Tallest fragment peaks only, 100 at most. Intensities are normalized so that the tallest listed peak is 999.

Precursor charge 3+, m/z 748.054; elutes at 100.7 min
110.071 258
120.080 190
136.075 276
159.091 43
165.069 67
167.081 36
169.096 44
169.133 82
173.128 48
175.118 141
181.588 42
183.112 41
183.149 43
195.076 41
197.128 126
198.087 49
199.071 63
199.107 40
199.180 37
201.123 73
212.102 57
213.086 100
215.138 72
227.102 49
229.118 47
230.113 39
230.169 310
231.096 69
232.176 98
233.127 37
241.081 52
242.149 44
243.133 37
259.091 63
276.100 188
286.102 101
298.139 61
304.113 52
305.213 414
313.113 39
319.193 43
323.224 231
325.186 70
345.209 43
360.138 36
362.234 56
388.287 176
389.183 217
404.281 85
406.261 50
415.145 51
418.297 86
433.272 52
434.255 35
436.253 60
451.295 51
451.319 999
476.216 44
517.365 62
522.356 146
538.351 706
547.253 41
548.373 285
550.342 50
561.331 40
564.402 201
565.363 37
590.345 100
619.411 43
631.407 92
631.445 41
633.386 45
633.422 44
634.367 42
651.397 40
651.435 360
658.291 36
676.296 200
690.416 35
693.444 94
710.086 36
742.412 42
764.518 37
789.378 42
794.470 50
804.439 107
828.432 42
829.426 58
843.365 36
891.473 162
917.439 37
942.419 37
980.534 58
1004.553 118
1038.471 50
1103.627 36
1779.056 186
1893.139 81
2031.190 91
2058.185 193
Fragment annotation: {"451.319": "y1 +K[+304.2071]", "538.351": "y2 +S", "651.435": "y3 +L", "764.518": "y4 +I", "276.100": "b2 +M[+15.9949]Q", "389.183": "b3 +L", "476.216": "b4 +S", "547.253": "b5 +A", "676.296": "b6 +E", "789.378": "b7 +L", "917.439": "b8 +Q", "633.422": "y3-H2O", "212.102": "b2-CH4SO", "325.186": "b3-CH4SO", "658.291": "b6-H2O", "286.102": "int(SDT-H2O)", "304.113": "int(SDT)", "360.138": "int(TEE)", "305.213": "whole tag"}
Leading candidate: M[+15.9949]QLSAELQSDTEEILSK[+304.2071]
Chance of being right: 99%
Intensity explained: 36%
Bond coverage: 11 of 16
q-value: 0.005
Organism: Mus musculus
Observed mass: 2241.140 Da

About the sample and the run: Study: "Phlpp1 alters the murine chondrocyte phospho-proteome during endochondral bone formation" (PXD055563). Organism: Mus musculus. Conditions of this sample: material: chondrocytes; extract: total protein (unenriched); fraction: 10. Digestion: trypsin. Instrument | Orbitrap Fusion Lumos.